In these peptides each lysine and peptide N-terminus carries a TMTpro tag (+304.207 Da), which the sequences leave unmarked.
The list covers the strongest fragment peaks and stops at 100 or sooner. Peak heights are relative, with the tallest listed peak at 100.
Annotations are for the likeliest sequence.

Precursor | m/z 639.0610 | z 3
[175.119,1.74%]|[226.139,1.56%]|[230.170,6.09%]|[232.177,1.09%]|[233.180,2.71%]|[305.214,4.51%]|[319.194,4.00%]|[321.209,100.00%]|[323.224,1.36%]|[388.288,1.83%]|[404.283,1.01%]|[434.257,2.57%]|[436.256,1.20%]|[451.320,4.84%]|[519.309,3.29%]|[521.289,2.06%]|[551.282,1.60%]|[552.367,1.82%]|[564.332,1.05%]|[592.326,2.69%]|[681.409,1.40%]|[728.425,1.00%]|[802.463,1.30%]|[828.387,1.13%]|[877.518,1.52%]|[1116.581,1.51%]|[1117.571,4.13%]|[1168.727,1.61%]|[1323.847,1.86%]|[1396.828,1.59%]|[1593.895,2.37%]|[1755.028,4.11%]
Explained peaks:
y1 +K 451.320
y2 +T 552.367
y3 +E 681.409
y6 +PIK 1323.847
b1 +E 434.257
b2 +S 521.289
b3 +A 592.326
b5 +PI 802.463
a3 564.332
cleaved tag 305.214
Likeliest peptide: ESAPIKETK (fairly confident)
Matched intensity: 14%; Protein match: SH3 domain-containing protein 21 (Sh3d21, Q7TSG5); Location: 139-147; Precursor neutral mass: 1914.161 Da

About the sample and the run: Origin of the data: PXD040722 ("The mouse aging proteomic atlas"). Species of origin: Mus musculus. The peptides come from proteins digested with trypsin. MS instrument: Orbitrap Fusion Lumos.